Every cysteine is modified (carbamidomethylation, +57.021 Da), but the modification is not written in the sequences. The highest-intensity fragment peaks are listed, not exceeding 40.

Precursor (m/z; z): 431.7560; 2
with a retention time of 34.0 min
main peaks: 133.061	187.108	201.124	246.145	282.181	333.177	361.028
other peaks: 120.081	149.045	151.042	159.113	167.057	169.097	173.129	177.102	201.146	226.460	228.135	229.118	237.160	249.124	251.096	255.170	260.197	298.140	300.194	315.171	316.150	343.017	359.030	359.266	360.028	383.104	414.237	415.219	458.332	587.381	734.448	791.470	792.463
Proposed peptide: AGFEVVLK (good, 90%)
PTMs: none; Elemental formula: C41H67N9O11; Intensity explained: 6%; Backbone bonds with an ion: 6 of 7; Precursor neutral mass: 861.497 Da; Stretches of unproven order: L7-K8
Fragment ions: 260.197 y2; 359.266 y3; 458.332 y4; 587.381 y5; 734.448 y6; 791.470 y7; 120.081 Imm-F

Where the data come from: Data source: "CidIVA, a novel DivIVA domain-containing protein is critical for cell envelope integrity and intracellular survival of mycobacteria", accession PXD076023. Sample conditions: organism: Mycobacterium smegmatis; material: cell lysate immunoprecipitate; treatment: anti-FLAG pull-down; time: 12 h growth. The protein sample was treated with trypsin for digestion. Instrument: orbitrap; fragmentation: HCD.